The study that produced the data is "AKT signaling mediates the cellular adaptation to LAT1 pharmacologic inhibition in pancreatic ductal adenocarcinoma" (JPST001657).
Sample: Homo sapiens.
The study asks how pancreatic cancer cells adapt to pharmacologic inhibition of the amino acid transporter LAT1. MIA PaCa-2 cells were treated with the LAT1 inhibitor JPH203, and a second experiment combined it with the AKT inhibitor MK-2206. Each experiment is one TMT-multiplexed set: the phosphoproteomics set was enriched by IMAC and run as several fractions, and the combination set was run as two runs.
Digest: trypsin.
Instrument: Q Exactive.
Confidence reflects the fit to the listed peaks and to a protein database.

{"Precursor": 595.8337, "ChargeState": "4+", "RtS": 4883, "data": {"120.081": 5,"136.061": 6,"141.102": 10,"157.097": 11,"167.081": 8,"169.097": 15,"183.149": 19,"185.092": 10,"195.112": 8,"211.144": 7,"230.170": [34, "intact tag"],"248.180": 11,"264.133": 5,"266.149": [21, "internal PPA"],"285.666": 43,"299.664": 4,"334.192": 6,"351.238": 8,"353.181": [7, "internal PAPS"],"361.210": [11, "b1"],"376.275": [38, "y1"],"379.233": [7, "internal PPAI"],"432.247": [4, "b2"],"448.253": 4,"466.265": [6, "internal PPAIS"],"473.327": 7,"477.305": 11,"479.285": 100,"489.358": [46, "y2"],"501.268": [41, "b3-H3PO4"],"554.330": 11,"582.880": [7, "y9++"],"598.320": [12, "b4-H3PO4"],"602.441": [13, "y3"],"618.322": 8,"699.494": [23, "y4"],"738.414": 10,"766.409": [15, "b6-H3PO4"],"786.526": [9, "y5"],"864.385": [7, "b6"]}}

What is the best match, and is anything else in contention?
[TMT6plex]-MAS[Phospho]PPAPSPAPPAISPIIK[TMT6plex], very high

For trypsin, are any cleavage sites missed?
Zero missed sites.

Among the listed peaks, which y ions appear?
y1, y2, y3, y4, y5 and y9.

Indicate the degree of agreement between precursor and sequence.
Theoretical m/z 595.8333; mass error +0.6 ppm.